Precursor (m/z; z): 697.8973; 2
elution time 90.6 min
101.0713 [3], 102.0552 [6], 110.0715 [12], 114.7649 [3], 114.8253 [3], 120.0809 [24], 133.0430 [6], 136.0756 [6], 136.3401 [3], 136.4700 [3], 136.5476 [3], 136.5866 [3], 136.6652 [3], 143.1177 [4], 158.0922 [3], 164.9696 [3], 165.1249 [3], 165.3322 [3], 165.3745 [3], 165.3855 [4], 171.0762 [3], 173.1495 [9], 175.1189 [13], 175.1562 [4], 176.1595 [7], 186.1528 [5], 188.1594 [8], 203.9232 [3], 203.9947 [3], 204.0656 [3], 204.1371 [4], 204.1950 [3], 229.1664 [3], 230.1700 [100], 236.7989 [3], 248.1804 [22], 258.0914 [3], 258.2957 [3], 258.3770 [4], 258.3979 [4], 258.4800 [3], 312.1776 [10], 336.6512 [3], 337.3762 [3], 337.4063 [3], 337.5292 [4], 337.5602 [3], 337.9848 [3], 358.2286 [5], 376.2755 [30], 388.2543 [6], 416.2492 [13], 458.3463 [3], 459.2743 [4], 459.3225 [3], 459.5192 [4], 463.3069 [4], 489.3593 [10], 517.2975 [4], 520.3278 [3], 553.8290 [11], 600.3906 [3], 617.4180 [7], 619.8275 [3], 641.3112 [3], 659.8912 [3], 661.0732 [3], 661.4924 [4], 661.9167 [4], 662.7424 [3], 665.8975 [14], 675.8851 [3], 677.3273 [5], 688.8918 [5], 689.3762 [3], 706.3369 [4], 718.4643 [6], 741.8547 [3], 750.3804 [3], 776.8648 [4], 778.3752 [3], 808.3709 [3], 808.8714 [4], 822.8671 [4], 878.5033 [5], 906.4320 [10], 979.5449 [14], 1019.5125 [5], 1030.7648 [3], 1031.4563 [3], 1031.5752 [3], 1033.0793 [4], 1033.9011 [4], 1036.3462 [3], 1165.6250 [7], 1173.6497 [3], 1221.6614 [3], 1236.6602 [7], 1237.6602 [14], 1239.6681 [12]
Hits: {"[TMT6plex]-WTC[Carbamidomethyl]TQLK[TMT6plex]": 0.99}
Chemical formula: C57[13C]8H105N13[15N]2O16S
Calculated monoisotopic mass: 1393.7794 Da
Precursor mass error: +0.5 ppm
Bonds covered: 6 of 6
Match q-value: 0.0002
Organism: Mus musculus
Fragment assignments:
- Q immonium, 101.0713
- C(cam) immonium, 133.0430
- tag ion, 230.1700
- y1, 376.2755
- a1, 388.2543
- b1, 416.2492
- y2, 489.3593
- b2, 517.2975
- y3-NH3, 600.3906
- y3, 617.4180
- b3, 677.3273
- precursor-H2O^2, 688.8918
- y4, 718.4643
- a4, 750.3804
- b4, 778.3752
- y5, 878.5033
- b5, 906.4320
- y6, 979.5449
- b6, 1019.5125

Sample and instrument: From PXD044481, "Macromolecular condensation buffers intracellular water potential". Sampled organism(s): Mus musculus. Sample details: material: primary lung fibroblasts; tmt channels: control, hypoosmotic, hyperosmotic, low temperature, high temperature (duplicates) mixed in one run. Peptides were produced with trypsin as the protease. Acquisition: HCD on Q Exactive.